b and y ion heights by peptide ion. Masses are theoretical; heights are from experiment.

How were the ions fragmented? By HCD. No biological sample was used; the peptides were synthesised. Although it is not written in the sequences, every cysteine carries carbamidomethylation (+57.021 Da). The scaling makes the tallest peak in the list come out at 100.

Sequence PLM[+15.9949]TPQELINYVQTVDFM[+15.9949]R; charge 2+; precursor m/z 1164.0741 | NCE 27
[175.119, 27] <y1>
[211.144, 15] <b2>
[358.180, 82] <b3>
[459.227, 100] <b4>
[469.223, 48] <y3>
[584.250, 69] <y4>
[683.318, 22] <y5>
[684.339, 16] <b6>
[784.366, 54] <y6>
[813.381, 22] <b7>
[912.424, 56] <y7>
[926.465, 39] <b8>
[934.964, 40] <y15^2>
[985.488, 22] <y16^2>
[1011.493, 47] <y8>
[1039.549, 40] <b9>
[1174.556, 27] <y9>
[1288.599, 55] <y10>
[1401.683, 37] <y11>
[1514.767, 28] <y12>
[1543.782, 20] <b13>
[1868.921, 38] <y15>

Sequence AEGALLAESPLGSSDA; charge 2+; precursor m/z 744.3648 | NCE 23
[201.087, 5] <b2>
[205.082, 29] <y2>
[258.108, 8] <b3>
[292.114, 27] <y3>
[329.146, 17] <b4>
[379.146, 9] <y4>
[436.167, 30] <y5>
[442.230, 42] <b5>
[555.314, 81] <b6>
[626.351, 32] <b7>
[646.304, 77] <y7>
[733.336, 100] <y8>
[755.393, 53] <b8>
[842.425, 32] <b9>
[862.379, 24] <y9>
[933.416, 79] <y10>
[939.478, 8] <b10>
[1046.500, 25] <y11>
[1052.562, 35] <b11>
[1109.584, 15] <b12>
[1159.584, 9] <y12>
[1196.616, 21] <b13>
[1283.648, 8] <b14>

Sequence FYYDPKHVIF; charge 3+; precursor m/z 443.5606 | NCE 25
[166.086, 100] <y1>
[279.170, 15] <y2>
[311.139, 23] <b2>
[370.726, 54] <y6^2>
[476.222, 8] <b7^2>
[509.771, 37] <y8^2>
[525.756, 11] <b8^2>
[589.229, 12] <b4>
[591.303, 15] <y9^2>
[951.436, 5] <b7>
[1050.504, 5] <b8>

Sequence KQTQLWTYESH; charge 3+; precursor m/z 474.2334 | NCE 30
[156.077, 100] <y1>
[243.109, 58] <y2>
[243.637, 6] <b4^2>
[257.161, 6] <b2>
[268.111, 9] <y4^2>
[300.179, 6] <b5^2>
[318.635, 10] <y5^2>
[358.208, 3] <b3>
[372.151, 32] <y3>
[393.219, 5] <b6^2>
[443.743, 2] <b7^2>
[486.267, 32] <b4>
[535.215, 56] <y4>
[599.351, 71] <b5>
[633.312, 3] <b10^2>
[636.262, 87] <y5>
[646.799, 6] <y10^2>
[785.430, 9] <b6>
[822.342, 15] <y6>
[886.478, 4] <b7>
[935.426, 2] <y7>

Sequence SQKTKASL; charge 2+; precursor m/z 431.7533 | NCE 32
[132.102, 29] <y1>
[216.098, 60] <b2>
[219.134, 34] <y2>
[324.208, 9] <y6^2>
[418.266, 20] <y4>
[519.314, 54] <y5>
[644.373, 17] <b6>
[647.409, 100] <y6>

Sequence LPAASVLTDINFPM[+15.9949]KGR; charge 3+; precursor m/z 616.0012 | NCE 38
[175.119, 9] <y1>
[211.144, 37] <b2>
[232.140, 18] <y2>
[282.181, 21] <b3>
[302.665, 21] <y5^2>
[353.218, 14] <b4>
[360.235, 15] <y3>
[376.200, 10] <y6^2>
[433.221, 6] <y7^2>
[440.250, 6] <b5>
[489.763, 10] <y8^2>
[507.271, 9] <y4>
[539.319, 28] <b6>
[547.277, 6] <y9^2>
[597.800, 17] <y10^2>
[604.324, 100] <y5>
[652.403, 4] <b7>
[654.342, 17] <y11^2>
[703.877, 4] <y12^2>
[747.393, 7] <y13^2>
[751.392, 33] <y6>
[782.911, 4] <y14^2>
[818.430, 6] <y15^2>
[865.435, 46] <y7>
[868.477, 21] <b9>
[978.519, 19] <y8>
[981.562, 1] <b10>
[1093.546, 19] <y9>
[1194.594, 30] <y10>
[1307.678, 13] <y11>

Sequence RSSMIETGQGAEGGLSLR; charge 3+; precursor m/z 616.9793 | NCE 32
[175.119, 15] <y1>
[244.140, 1] <b2>
[244.663, 1] <y4^2>
[288.152, 1] <b5^2>
[288.203, 8] <y2>
[301.685, 1] <y6^2>
[331.172, 2] <b3>
[352.673, 4] <b6^2>
[366.206, 1] <y7^2>
[375.235, 26] <y3>
[401.725, 1] <y8^2>
[403.197, 7] <b7^2>
[431.708, 6] <b8^2>
[462.213, 28] <b4>
[488.319, 7] <y4>
[494.265, 2] <y10^2>
[495.737, 3] <b9^2>
[524.248, 33] <b10^2>
[545.341, 20] <y5>
[559.767, 2] <b11^2>
[573.299, 1] <y12^2>
[575.297, 51] <b5>
[602.362, 100] <y6>
[624.288, 1] <b12^2>
[704.340, 63] <b6>
[731.405, 65] <y7>
[802.442, 23] <y8>
[805.387, 23] <b7>
[859.463, 64] <y9>
[862.409, 18] <b8>
[987.522, 6] <y10>
[990.467, 13] <b9>
[1044.543, 6] <y11>
[1047.489, 12] <b10>
[1118.526, 5] <b11>
[1145.591, 2] <y12>
[1274.634, 1] <y13>
[1361.611, 1] <b14>

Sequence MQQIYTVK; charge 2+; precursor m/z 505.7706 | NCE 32
[147.113, 43] <y1>
[246.181, 18] <y2>
[260.106, 56] <b2>
[347.229, 37] <y3>
[388.165, 18] <b3>
[510.292, 58] <y4>
[623.376, 41] <y5>
[751.435, 100] <y6>
[879.493, 38] <y7>

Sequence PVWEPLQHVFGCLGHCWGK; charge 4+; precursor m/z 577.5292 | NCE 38
[147.113, 30] <y1>
[197.128, 98] <b2>
[204.134, 52] <y2>
[344.155, 22] <y5^2>
[372.666, 13] <y6^2>
[383.208, 29] <b3>
[390.214, 54] <y3>
[429.208, 8] <y7^2>
[486.557, 4] <y12^3>
[494.256, 17] <b8^2>
[509.223, 8] <y8^2>
[512.250, 63] <b4>
[537.734, 15] <y9^2>
[550.244, 100] <y4>
[599.289, 15] <y15^3>
[609.303, 13] <b5>
[611.268, 28] <y10^2>
[660.802, 10] <y11^2>
[687.303, 42] <y5>
[722.387, 21] <b6>
[729.332, 34] <y12^2>
[744.325, 87] <y6>
[793.361, 3] <y13^2>
[849.903, 8] <y14^2>
[850.446, 14] <b7>
[857.409, 31] <y7>
[898.430, 31] <y15^2>
[1017.439, 12] <y8>
[1074.461, 47] <y9>
[1221.529, 67] <y10>
[1320.598, 21] <y11>
[1457.656, 10] <y12>

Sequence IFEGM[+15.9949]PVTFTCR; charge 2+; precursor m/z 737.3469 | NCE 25
[175.119, 2] <y1>
[261.160, 23] <b2>
[335.150, 3] <y2>
[390.202, 8] <b3>
[436.197, 8] <y3>
[440.721, 5] <y7^2>
[447.224, 5] <b4>
[514.239, 3] <y8^2>
[542.749, 1] <y9^2>
[583.266, 9] <y4>
[594.259, 18] <b5>
[607.271, 5] <y10^2>
[680.805, 8] <y11^2>
[684.313, 22] <y5>
[691.312, 1] <b6>
[783.382, 3] <y6>
[790.380, 3] <b7>
[880.435, 100] <y7>
[891.428, 1] <b8>
[1027.470, 6] <y8>
[1038.496, 1] <b9>
[1084.491, 18] <y9>
[1139.544, 1] <b10>
[1213.534, 16] <y10>
[1360.602, 2] <y11>

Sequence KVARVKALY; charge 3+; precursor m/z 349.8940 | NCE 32
[182.081, 100] <y1>
[228.171, 3] <b2>
[277.692, 5] <b5^2>
[295.165, 10] <y2>
[299.208, 12] <b3>
[341.740, 4] <b6^2>
[377.258, 6] <b7^2>
[410.756, 7] <y7^2>
[433.800, 2] <b8^2>
[455.309, 20] <b4>
[460.290, 19] <y8^2>
[494.297, 1] <y4>
[554.377, 45] <b5>
[593.366, 1] <y5>
[682.472, 6] <b6>
[749.467, 2] <y6>
[753.509, 6] <b7>
[820.504, 2] <y7>

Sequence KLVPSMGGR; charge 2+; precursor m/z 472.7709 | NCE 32
[175.119, 2] <y1>
[232.140, 1] <y2>
[242.186, 6] <b2>
[254.121, 1] <y5^2>
[289.162, 1] <y3>
[302.647, 8] <y6^2>
[341.255, 17] <b3>
[352.181, 3] <y7^2>
[420.202, 1] <y4>
[438.307, 1] <b4>
[507.234, 5] <y5>
[525.340, 1] <b5>
[604.287, 100] <y6>
[703.356, 29] <y7>
[770.423, 1] <b8>
[816.440, 15] <y8>